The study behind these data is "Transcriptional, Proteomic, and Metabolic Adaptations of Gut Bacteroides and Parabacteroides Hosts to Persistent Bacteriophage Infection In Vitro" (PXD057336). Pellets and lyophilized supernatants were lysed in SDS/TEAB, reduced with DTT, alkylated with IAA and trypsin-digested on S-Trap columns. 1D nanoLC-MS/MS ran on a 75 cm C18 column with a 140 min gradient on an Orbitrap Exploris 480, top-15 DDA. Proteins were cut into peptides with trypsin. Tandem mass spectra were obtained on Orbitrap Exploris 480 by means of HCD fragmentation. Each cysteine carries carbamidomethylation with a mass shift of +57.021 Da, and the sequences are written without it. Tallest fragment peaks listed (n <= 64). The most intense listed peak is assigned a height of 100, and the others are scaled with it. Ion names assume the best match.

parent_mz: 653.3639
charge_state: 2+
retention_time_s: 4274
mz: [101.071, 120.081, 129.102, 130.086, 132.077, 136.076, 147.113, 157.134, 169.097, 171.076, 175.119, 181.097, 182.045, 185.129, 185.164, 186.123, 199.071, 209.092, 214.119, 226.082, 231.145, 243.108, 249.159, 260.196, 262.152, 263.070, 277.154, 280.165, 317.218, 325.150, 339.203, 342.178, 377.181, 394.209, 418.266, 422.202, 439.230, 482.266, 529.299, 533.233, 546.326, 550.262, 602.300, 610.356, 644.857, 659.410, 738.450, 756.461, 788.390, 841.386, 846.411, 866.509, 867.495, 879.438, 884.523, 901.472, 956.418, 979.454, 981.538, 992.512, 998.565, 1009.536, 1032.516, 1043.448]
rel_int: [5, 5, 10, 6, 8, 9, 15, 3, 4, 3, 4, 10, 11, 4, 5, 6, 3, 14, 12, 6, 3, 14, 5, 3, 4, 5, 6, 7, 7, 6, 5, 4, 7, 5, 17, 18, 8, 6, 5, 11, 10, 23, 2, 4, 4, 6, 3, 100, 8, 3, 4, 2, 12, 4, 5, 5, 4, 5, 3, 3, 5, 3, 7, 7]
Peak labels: 147.113 y1 +K | 260.196 y2 +L | 317.218 y3 +G | 418.266 y4 +T | 546.326 y5 +Q | 659.410 y6 +L | 756.461 y7 +P | 884.523 y8 +Q | 998.565 y9 +N | 209.092 b2 +[Gln->pyro-Glu]-QP | 422.202 b4 +VN | 550.262 b5 +Q | 129.102 y1-H2O | 130.086 y1-NH3 | 529.299 y5-NH3 | 738.450 y7-H2O | 866.509 y8-H2O | 867.495 y8-NH3 | 981.538 y9-NH3 | 533.233 b5-NH3 | 181.097 a2 | 280.165 a3 | 394.209 a4 | 186.123 VN-CO internal | 214.119 VN internal | 243.108 NQ internal | 339.203 QPL internal | 342.178 VNQ internal | 439.230 PVNQ internal | 610.356 PLQTGL internal | 101.071 imm(Q)
Candidate sequences:
  [Gln->pyro-Glu]-QPVNQPLQTGLK (confident)
Calculated monoisotopic mass: 1304.7089 Da | Intensity explained: 69% | Backbone bonds with an ion: 10 of 11